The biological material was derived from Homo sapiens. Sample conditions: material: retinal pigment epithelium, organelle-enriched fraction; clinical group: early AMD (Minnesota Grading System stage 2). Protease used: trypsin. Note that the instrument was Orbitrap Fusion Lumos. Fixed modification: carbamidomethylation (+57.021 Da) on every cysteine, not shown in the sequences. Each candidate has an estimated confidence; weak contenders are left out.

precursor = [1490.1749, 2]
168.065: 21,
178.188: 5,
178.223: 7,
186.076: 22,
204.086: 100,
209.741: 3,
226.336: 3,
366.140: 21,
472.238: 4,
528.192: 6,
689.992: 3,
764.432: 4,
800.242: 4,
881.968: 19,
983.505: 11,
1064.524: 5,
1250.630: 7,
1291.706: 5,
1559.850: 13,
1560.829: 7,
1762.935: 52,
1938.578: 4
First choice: no confident match
Observed mass: 2978.335 Da